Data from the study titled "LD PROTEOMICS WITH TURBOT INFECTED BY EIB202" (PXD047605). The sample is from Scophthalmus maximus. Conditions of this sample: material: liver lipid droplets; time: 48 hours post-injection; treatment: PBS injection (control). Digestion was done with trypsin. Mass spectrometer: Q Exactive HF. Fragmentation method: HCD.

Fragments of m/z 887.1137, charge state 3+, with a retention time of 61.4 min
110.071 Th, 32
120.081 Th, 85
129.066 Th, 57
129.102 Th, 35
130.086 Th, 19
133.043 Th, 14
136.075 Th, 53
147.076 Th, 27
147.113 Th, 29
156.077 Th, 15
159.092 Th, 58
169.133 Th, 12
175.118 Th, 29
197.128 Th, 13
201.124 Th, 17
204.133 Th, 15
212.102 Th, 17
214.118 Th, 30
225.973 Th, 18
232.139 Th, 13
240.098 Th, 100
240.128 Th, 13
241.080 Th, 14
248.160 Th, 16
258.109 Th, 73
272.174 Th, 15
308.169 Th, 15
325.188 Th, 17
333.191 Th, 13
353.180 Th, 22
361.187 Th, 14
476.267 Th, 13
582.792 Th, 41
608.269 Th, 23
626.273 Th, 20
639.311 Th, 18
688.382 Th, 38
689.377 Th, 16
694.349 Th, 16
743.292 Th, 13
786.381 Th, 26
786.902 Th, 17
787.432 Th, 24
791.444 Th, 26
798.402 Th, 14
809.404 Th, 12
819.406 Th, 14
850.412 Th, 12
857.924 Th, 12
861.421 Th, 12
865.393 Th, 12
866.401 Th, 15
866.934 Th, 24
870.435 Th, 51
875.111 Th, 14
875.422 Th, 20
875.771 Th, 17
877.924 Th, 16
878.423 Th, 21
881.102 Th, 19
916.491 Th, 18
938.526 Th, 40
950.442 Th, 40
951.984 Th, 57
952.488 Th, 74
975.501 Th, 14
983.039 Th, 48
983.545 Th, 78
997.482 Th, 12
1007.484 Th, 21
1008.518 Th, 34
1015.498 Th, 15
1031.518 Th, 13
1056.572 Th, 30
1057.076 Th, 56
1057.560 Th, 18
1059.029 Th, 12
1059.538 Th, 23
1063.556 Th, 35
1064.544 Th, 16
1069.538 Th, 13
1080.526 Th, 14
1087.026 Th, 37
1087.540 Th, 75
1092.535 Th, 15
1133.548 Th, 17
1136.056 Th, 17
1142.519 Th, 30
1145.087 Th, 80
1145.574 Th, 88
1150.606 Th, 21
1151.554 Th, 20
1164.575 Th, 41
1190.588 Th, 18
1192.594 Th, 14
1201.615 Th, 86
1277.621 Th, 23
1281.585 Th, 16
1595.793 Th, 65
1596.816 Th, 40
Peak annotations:
110.071,imm H
120.081,imm F
129.102,y1-H2O
130.086,y1-NH3
133.043,imm C(cam)
147.113,y1
240.098,b2-H2O
241.080,b2-NH3
248.160,y2
258.109,b2
308.169,internal GIH
353.180,b3-H2O
476.267,y4
626.273,b6-H2O
791.444,y7
798.402,y14++
857.924,y15-H2O++
861.421,b16++
866.934,y15++
881.102,p-H2O+++
938.526,y8
951.984,y17++
952.488,y17++ M+1
1008.518,y18++
1064.544,b10
1092.535,b20++
1136.056,y21-H2O++
1145.087,y21++
1192.594,y22-H2O++
1201.615,y22++
1595.793,y14
Top candidate: EQLDGTIGIHPTC[Carbamidomethyl]AEVFTTLEVTK 99%
Formula: C116H187N29O40S | Monoisotopic mass: 2658.3211 Da | Error: -0.7 ppm | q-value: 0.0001 | Source protein: thioredoxin-disulfide reductase (NADPH) (F2P81_013123, A0A2U9BI95) | Location: 566-589 | Protein's organism: Scophthalmus maximus | Observed mass: 2658.319 Da | Stretches of unproven order: E1-Q2, D4-T6, G8-I9, P11-V16, T18-L20, E21-V22